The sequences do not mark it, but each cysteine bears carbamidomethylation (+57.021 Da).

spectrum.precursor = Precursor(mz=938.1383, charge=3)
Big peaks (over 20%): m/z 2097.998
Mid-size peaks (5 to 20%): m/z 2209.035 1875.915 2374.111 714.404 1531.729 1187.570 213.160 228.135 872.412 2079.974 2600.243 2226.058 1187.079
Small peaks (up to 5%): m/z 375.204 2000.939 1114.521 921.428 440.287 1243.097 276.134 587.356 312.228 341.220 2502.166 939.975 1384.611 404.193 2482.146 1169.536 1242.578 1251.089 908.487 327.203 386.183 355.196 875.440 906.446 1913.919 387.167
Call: VIVQFQPSAVPDEWGTTQDGQTRPR [0.90]
Modified residues: none
Explained intensity: 81%
Bonds covered: 10 of 24
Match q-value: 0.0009
From protein: SEC23-interacting protein (sec23ip, Q08BR7)
Location: 379-403
Organism: Danio rerio
Precursor neutral mass: 2811.393 Da
Residues whose order the peaks leave open: V1-I2, A9-V10, P11-D12, E13-D19, G20-R25
Marked peaks: {"b_2": 213.160, "VQ internal": 228.135, "QF internal": 276.134, "b_3": 312.228, "IVQ internal": 341.220, "PSAV internal": 355.196, "VQF internal": 375.204, "QFQ internal": 404.193, "b_4": 440.287, "b_5": 587.356, "y_6": 714.404, "y_15(2+)": 872.412, "y_21(2+)": 1187.079, "y_21(2+) 13C": 1187.570, "y_22-NH3(2+)": 1242.578, "y_22(2+)": 1251.089, "y_13": 1531.729, "y_17": 1913.919, "y_18": 2000.939, "y_19-H2O": 2079.974, "y_19": 2097.998, "y_20-NH3": 2209.035, "y_20": 2226.058, "y_23": 2600.243}

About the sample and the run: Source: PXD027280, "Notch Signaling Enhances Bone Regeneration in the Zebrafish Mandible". Species of origin: Danio rerio. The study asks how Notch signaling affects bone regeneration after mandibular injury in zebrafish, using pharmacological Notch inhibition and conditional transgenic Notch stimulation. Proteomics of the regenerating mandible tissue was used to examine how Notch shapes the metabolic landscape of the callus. Recorded for this sample: material: regenerating mandible tissue. Digestion was done with trypsin. Instrument = Q Exactive HF. Processing: isotope clusters collapsed and converted to charge 1; other peaks left as measured.